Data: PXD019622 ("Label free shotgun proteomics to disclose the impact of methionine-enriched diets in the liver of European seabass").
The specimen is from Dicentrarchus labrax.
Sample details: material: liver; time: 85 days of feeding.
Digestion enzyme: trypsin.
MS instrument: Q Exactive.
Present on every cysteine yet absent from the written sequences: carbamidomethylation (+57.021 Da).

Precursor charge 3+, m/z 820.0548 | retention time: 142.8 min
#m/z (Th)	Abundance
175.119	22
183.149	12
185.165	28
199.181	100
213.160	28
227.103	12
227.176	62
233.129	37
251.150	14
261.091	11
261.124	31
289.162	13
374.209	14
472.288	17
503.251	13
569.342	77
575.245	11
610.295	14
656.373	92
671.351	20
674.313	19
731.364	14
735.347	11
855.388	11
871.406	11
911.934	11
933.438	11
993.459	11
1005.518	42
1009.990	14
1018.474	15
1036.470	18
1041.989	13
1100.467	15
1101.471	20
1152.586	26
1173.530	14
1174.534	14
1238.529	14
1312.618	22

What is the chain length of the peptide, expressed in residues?
Residue count: 20.

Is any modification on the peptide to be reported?
The answer is no.

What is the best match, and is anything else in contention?
LVMEPEYANVCFWYSPPSLR (very high, 99%)

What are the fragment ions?
656.373 (y6), 569.342 (y5), 1005.518 (y8), 185.165 (a2), 213.160 (b2), 1152.586 (y9), 175.119 (y1), 1312.618 (y10), 674.313 (int. PEYANV), 472.288 (y4), 227.103 (int. EP), 933.438 (b8), 261.091 (int. ME), 871.406 (y14-H2O^2), 575.245 (int. PEYAN), 993.459 (y16^2)

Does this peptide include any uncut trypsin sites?
No site was missed.

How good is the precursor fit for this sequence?
The theoretical m/z is 820.0572, which gives an error of -2.9 ppm.

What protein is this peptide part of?
Glutamate decarboxylase like 1 (LOC127367357, A0A8C4ETV1), residues 412 to 431.